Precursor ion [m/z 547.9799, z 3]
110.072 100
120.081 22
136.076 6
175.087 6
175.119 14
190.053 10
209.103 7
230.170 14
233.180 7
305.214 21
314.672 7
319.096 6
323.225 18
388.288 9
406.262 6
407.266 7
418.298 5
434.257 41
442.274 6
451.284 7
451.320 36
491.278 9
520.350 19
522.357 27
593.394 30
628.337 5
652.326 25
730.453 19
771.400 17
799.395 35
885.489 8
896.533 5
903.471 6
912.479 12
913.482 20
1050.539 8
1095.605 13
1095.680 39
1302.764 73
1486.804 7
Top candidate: (tmtpro)-EW(diox)FLHAAK(tmtpro) (0.90)
Modifications: a TMTpro tag on the N-terminus, dioxidation on W2 and a TMTpro tag on K8; Chemical formula: C65[13C]14H118N14[15N]4O19; Calculated monoisotopic mass: 1640.9172 Da; Mass error: +0.4 ppm; Intensity explained: 54%; Bond coverage: 7 of 7; Protein match: Glucose-6-phosphate isomerase (GPI, A0A9F2WK37); Position in protein: 200-207; Stretches of unproven order: none
Fragment matches:
Imm-H: 110.072
Imm-F: 120.081
int HA: 209.103
cleaved tag: 305.214
a1: 406.262
b1: 434.257
y1: 451.320
y2: 522.357
y3: 593.394
b2: 652.326
y4: 730.453
a3: 771.400
b3: 799.395
b4: 912.479

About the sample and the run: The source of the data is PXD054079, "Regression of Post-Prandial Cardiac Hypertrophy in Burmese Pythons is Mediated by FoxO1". This sample is of Python bivittatus origin. The sample was digested using trypsin. Note that the instrument was Q Exactive HF-X. Multiply charged fragments may be listed at their singly charged m/z, since the data were charge-deconvoluted.